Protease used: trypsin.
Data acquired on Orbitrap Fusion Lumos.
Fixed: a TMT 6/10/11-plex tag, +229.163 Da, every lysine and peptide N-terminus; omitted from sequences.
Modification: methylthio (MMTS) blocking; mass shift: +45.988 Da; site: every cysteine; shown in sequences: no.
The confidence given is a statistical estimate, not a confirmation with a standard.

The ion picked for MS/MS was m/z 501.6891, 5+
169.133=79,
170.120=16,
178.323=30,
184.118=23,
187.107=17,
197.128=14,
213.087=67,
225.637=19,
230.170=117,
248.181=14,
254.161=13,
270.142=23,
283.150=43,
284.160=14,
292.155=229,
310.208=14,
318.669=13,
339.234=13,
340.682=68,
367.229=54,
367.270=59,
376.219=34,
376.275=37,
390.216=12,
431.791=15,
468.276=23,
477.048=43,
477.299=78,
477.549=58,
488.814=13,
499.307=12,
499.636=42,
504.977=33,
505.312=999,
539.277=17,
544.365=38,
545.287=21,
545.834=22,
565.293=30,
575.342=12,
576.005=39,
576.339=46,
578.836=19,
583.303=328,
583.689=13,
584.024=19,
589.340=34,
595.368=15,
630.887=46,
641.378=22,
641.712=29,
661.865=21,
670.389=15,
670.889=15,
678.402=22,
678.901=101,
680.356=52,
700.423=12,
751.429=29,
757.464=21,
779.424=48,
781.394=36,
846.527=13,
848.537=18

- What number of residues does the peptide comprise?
  16 residues long.

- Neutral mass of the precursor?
  Multiplying (m/z − 1.00728) by 5 gives a neutral mass of 2503.409 Da.

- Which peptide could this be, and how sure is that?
  HTDPVPDPRAVNQDKK
How sure: 99%

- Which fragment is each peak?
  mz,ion
169.133,internal PV-CO
184.118,b1 2+
197.128,internal PV
213.087,internal DP
225.637,b2-H2O 2+
230.170,tag ion
254.161,internal PR
283.150,b3-H2O 2+
292.155,b3 2+
339.234,a1
340.682,b4 2+
367.229,b1
367.270,y2 2+
376.275,y1
390.216,b5 2+
468.276,b2
488.814,y4 2+
505.312,y9 3+
545.834,y5 2+
565.293,b3-H2O
576.005,y11 3+
576.339,y11 3+ iso1
583.303,b3
595.368,y6 2+
630.887,y7 2+
641.378,y13 3+
641.712,y13 3+ iso1
680.356,b4
700.423,y8-NH3 2+
751.429,a5
757.464,y9 2+
779.424,b5

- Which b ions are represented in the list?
  b1, b2, b3, b4 and b5.

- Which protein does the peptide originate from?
  Sarcoplasmic/endoplasmic reticulum calcium ATPase 1 (Atp2a1, Q8R429), residues 190 to 205; number of other genes with the same peptide: 1.

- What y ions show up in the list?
  y1, y2, y4, y5, y6, y7, y9, y11 and y13.